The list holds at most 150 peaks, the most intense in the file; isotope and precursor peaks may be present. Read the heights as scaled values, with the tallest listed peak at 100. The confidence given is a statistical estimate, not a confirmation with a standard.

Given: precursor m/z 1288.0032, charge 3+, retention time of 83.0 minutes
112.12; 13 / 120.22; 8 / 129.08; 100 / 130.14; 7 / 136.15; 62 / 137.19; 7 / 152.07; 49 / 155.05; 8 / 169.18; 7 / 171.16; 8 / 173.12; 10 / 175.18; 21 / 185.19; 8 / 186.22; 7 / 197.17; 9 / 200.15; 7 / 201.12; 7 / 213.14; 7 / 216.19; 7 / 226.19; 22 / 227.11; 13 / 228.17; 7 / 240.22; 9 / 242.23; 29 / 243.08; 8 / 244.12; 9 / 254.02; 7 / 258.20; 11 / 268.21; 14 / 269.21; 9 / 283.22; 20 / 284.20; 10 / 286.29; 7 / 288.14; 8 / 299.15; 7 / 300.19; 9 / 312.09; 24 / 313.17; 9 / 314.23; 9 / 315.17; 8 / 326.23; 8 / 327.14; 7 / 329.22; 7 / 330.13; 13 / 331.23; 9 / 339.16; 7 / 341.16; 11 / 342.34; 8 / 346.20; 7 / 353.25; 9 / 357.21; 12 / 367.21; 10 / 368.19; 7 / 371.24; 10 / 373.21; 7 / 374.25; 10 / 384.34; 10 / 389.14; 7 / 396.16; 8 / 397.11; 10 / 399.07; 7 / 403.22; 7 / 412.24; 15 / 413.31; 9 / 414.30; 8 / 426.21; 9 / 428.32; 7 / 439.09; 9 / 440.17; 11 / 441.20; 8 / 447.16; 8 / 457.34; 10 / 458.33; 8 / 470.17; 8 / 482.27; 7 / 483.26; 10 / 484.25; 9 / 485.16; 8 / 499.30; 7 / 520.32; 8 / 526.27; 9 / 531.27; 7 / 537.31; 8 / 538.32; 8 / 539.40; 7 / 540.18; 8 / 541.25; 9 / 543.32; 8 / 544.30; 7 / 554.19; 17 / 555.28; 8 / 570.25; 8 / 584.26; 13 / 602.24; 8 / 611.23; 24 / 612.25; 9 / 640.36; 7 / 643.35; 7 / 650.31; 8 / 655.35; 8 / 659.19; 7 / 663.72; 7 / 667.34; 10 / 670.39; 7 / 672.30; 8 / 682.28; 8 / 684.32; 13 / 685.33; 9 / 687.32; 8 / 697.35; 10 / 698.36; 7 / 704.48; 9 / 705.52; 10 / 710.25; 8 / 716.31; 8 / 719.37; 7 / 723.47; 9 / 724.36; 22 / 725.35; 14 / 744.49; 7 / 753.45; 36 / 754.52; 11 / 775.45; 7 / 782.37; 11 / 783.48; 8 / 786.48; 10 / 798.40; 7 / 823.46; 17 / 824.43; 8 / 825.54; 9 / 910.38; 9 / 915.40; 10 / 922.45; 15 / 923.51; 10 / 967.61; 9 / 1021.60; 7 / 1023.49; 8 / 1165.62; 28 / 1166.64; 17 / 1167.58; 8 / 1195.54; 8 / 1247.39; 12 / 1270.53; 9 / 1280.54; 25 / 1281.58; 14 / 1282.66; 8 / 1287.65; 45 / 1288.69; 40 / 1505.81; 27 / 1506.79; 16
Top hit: ATLKPEGQAALDQLYSQLSNLDPKDGSVVVLGYTDR, 0.99
Mods: none; Monoisotopic mass: 3860.9796 Da; Backbone bonds with an ion: 17 of 35; Source protein: Outer membrane protein A (ompA, P0A911); Location: 228-263; Order not fixed by the main ion series: A1-T2, K4-E6, L11-D12, Q13-D22, P23-K24, G26-S27, Y33-D35
Peaks accounted for:
| m/z | ion |
|---|---|
| 136.15 | imm Y |
| 155.05 | b2-H2O |
| 173.12 | b2 |
| 175.18 | y1 |
| 258.20 | a3 |
| 286.29 | b3 |
| 373.21 | y3-H2O |
| 412.24 | y7++ |
| 537.31 | y4-NH3 |
| 554.19 | y4 |
| 611.23 | y5 |
| 612.25 | y5 iso1 |
| 640.36 | b6 |
| 697.35 | b7 |
| 724.36 | y6 |
| 753.45 | y14++ |
| 823.46 | y7 |
| 824.43 | y7 iso1 |
| 825.54 | b8 |
| 922.45 | y8 |
| 923.51 | y8 iso1 |
| 967.61 | b10 |
| 1021.60 | y9 |
| 1165.62 | y11 |
| 1166.64 | y11 iso1 |
| 1195.54 | b12 |
| 1280.54 | y12 |
| 1281.58 | y12 iso1 |
| 1505.81 | y14 |
| 1506.79 | y14 iso1 |

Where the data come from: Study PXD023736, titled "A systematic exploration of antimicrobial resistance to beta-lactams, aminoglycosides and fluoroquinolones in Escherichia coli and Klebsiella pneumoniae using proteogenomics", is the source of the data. The sample under study is from Escherichia coli. Digested with trypsin. Spectra were acquired by HCD fragmentation; the instrument was Orbitrap Fusion Lumos. Low-resolution MS/MS; allow 0.5 m/z on fragment masses.